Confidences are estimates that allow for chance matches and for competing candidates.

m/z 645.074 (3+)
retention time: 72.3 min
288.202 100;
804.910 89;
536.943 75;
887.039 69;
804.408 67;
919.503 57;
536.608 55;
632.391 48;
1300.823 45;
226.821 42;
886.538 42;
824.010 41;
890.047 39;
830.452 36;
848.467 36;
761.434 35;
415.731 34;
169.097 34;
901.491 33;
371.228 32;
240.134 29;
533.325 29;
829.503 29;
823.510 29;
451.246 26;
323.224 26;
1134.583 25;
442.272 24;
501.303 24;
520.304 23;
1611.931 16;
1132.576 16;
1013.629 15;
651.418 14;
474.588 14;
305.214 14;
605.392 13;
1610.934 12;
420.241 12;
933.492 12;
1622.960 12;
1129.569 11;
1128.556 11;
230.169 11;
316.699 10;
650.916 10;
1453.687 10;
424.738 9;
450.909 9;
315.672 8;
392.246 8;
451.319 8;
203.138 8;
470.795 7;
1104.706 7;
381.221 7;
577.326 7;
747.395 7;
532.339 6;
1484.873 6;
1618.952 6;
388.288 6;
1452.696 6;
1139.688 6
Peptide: [+304.2071]-SAGIPVGVIK[+304.2071]DIR 99%
PTMs: a TMTpro tag on the N-terminus and a TMTpro tag on K10; Theoretical neutral mass: 1932.2017 Da; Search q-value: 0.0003; Neutral mass: 1932.200 Da; Order not shown by the fragments: A2-G3, P5-V6, V8-D11, I12-R13
Fragment annotation: 288.202 (y2), 1300.823 (y9), 886.538 (b7), 824.010 (b11^2 iso1), 829.503 (b6), 823.510 (b11^2), 520.304 (b3), 651.418 (y9^2 iso1), 305.214 (tag ion), 650.916 (y9^2), 392.246 (b1), 1104.706 (y7)

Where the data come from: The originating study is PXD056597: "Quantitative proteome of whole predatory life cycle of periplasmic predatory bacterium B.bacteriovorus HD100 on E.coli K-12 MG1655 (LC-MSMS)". Sample organism: Bdellovibrio bacteriovorus HD100. Experimental condition: strain: HD100 and K-12 MG1655; material: cell pellet; genotype: wild type; medium: Ca/HEPES buffer. Proteins were proteolysed with trypsin. The data come from Orbitrap Fusion Lumos.